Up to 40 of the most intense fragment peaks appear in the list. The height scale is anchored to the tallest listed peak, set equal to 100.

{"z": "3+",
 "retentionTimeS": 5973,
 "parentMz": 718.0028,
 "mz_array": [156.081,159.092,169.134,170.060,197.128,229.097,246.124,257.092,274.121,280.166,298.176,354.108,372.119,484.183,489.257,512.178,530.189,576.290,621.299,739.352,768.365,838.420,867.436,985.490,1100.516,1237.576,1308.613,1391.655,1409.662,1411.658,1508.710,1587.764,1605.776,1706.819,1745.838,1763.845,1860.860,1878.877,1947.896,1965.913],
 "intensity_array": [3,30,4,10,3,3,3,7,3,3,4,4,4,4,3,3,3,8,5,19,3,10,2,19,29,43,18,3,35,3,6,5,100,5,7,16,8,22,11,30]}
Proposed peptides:
* WSDGTPVTAHDFVYSWQR | very high
Calculated mass: 2150.9810 Da
Intensity explained: 89%
Backbone bonds with an ion: 14 of 17
Annotation: y13 (1605.776) | y9 (1237.576) | y11 (1409.662) | y17 (1965.913) | imm W (159.092) | y8 (1100.516) | y16 (1878.877) | y7 (985.490) | y5 (739.352) | y10 (1308.613) | y15 (1763.845) | y17-H2O (1947.896) | y6 (838.420) | y4 (576.290) | y16-H2O (1860.860) | y15-H2O (1745.838) | y13-H2O (1587.764) | y14 (1706.819) | int. PVTAHD (621.299) | int. TPV (298.176) | int. PV-CO (169.134) | b2 (274.121) | int. PV (197.128) | int. TPV-H2O (280.166) | y3 (489.257) | y11-H2O (1391.655) | a2 (246.124)

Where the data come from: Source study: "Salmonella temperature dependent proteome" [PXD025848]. Taxon: Salmonella enterica subsp. enterica serovar Typhimurium str. 14028S. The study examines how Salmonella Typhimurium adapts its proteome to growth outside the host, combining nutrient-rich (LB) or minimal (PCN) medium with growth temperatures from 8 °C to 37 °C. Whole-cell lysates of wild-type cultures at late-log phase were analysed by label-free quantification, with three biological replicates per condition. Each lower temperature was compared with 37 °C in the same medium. The sample: strain: 14028s (NCTC 12023); genotype: wild type; material: whole cell lysate; treatment: growth temperature 20 °C; medium: LB medium. The digest was prepared with trypsin. The instrument was Q Exactive.